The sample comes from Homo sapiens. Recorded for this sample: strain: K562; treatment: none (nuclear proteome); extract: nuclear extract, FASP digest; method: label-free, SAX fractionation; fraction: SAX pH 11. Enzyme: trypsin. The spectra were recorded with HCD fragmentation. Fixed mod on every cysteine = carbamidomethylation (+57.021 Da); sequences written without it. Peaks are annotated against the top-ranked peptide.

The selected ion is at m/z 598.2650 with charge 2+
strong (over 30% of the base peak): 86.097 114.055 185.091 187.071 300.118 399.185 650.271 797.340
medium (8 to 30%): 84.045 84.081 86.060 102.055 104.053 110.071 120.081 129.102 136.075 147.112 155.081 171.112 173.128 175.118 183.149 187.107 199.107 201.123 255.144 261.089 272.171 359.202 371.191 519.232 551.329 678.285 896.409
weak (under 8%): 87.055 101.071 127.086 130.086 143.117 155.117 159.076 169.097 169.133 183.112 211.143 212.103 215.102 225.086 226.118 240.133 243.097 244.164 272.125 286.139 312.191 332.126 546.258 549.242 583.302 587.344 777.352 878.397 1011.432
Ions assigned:
| m/z | ion |
|---|---|
| 175.118 | y1 |
| 272.171 | y2 |
| 359.202 | y3 |
| 519.232 | y4 |
| 650.271 | y5 |
| 797.340 | y6 |
| 896.409 | y7 |
| 1011.432 | y8 |
| 114.055 | b1 |
| 185.091 | b2 |
| 300.118 | b3 |
| 399.185 | b4 |
| 546.258 | b5 |
| 255.144 | y2-NH3 |
| 878.397 | y7-H2O |
| 86.060 | a1 |
| 272.125 | a3 |
| 371.191 | a4 |
| 159.076 | internal AD-CO |
| 187.071 | internal AD |
| 187.107 | internal DV-CO |
| 215.102 | internal DV |
| 286.139 | internal ADV |
| 104.053 | M immonium |
| 120.081 | F immonium |
Proposed peptide: [Acetyl]-AADVFMCSPR (99%)
Modifications: acetylation on the N-terminus
Monoisotopic mass: 1194.5162 Da
Explained intensity: 61%
Backbone bonds with an ion: 9 of 9
Source protein: MLX-interacting protein (MLXIP, Q9HAP2)
Taxon: Homo sapiens
Order taken from the database: none